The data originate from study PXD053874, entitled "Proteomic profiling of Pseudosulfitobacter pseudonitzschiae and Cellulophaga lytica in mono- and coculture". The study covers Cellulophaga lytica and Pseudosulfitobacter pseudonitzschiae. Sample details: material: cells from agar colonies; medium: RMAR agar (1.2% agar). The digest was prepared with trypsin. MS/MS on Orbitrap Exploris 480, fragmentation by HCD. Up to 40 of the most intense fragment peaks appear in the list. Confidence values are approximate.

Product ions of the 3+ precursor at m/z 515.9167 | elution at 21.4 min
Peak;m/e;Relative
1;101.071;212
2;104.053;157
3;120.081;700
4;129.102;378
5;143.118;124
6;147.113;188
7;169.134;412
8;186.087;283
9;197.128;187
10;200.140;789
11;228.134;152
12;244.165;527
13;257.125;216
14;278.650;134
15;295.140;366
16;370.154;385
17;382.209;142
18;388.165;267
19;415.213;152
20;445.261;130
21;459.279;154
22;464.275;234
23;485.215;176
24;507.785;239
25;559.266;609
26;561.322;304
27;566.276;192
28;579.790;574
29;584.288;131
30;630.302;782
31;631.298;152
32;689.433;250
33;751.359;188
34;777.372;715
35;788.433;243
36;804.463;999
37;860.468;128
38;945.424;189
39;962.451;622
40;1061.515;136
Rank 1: QGAMPVGQFAGSHMK - firm
Elemental formula: C66H104N20O19S2
Theoretical neutral mass: 1544.7228 Da
Matched intensity: 62%
Backbone bonds with an ion: 10 of 14
Protein match: Putative aminopeptidase (Celly_0601, F0RAP3)
Location: 125-139
Measured neutral mass: 1544.728 Da
Order taken from the database: Q1-G2, G7-Q8, G11-S12, H13-M14
Ion assignments:
101.07 a1
104.05 imm(M)
120.08 imm(F)
129.10 y1-H2O
147.11 y1
169.13 internal-PV-CO
186.09 b2
197.13 internal-PV
257.13 b3
370.15 b4-H2O
382.21 internal-PVGQ
388.17 b4
415.21 y3
485.22 b5
559.27 y5
566.28 b6-H2O
579.79 y11^2+
584.29 b6
630.30 y6
751.36 b8-H2O
777.37 y7
945.42 y9-NH3
962.45 y9
1061.52 y10